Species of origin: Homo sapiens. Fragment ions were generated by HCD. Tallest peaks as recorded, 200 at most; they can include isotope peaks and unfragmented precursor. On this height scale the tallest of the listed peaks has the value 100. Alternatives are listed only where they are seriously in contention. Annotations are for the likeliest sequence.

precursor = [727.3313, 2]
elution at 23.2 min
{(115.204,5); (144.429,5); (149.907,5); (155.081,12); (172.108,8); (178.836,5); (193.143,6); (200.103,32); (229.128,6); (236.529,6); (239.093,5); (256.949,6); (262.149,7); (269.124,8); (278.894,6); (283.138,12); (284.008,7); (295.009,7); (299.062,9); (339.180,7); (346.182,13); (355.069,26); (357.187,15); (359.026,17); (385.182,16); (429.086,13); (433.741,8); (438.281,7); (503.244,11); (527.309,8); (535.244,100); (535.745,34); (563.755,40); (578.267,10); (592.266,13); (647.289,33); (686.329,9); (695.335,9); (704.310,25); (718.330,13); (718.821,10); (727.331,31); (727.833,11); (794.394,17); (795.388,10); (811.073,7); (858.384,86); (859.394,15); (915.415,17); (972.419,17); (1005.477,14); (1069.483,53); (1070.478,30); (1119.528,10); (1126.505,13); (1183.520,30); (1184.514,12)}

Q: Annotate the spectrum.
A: y3 (346.182), y6 (647.289), y7 (704.310), y9 (858.384), y10 (915.415), y11 (972.419), y12 (1069.483), y12^2 (535.244), y13 (1126.505), y13^2 (563.755), y14 (1183.520), y14^2 (592.266), b3 (200.103), b6 (385.182), y12-64 (1005.477), y12-64^2 (503.244), y14-64 (1119.528), b9-18 (578.267), a3 (172.108), a6 (357.187), parent-64^2 (695.335), parent-18^2 (718.330), parent-17^2 (718.821), parent^2 (727.331), int. GP (155.081), int. GGPG (269.124), int. AGGP (283.138), y12^2 iso1 (535.745), parent^2 iso1 (727.833), y9 iso1 (859.394), y12 iso1 (1070.478), y14 iso1 (1184.514)

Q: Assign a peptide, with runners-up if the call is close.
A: AGAAGGPGGPGGPGM[Oxidation]GNR
How sure: 99%
Other contenders: -